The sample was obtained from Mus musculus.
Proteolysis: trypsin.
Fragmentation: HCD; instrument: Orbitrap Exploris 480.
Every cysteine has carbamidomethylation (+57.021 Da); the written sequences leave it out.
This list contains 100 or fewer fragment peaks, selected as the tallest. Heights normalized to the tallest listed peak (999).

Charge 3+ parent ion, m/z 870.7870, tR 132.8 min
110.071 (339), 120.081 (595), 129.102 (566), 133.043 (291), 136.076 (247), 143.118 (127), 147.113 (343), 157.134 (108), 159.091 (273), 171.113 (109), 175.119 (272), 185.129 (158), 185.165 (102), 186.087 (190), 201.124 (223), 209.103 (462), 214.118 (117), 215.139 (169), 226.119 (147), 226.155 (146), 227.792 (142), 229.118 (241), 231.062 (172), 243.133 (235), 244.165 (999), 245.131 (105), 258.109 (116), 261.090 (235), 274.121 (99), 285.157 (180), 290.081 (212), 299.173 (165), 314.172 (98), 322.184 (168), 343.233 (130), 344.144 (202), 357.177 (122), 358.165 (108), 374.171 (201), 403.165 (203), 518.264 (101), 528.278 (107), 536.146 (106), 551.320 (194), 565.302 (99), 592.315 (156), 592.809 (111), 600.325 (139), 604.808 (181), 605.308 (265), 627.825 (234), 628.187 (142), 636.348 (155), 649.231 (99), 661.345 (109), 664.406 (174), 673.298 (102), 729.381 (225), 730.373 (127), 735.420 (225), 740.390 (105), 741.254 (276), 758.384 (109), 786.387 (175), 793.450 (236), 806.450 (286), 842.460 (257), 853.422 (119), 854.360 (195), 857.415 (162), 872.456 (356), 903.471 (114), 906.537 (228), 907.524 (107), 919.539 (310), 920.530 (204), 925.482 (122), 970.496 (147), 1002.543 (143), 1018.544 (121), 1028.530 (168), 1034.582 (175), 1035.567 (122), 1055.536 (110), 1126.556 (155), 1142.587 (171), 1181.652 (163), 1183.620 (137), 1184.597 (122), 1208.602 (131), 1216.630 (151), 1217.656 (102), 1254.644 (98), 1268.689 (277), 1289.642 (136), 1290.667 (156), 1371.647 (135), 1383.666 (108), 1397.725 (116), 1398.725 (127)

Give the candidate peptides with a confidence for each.
AHIKDAVALCELFNWLEQEVPK (0.99)

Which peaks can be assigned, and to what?
- y2, 244.17
- Imm-F, 120.08
- y1-H2O, 129.10
- b2, 209.10
- y1, 147.11
- Imm-H, 110.07
- b9, 919.54
- Imm-C(cam), 133.04
- b8, 806.45
- Imm-W, 159.09
- b11++ isotope, 605.31
- y7, 842.46
- y6, 729.38
- b7, 735.42
- LCE internal, 403.17
- b11++, 604.81
- y9, 1142.59
- y8, 1028.53
- b3, 322.18
- b6, 636.35
- y2-H2O, 226.16
- y5, 600.33
- y10, 1289.64
- b11, 1208.60
- y3, 343.23
- QEV internal, 357.18
- b12++, 661.35
- b5, 565.30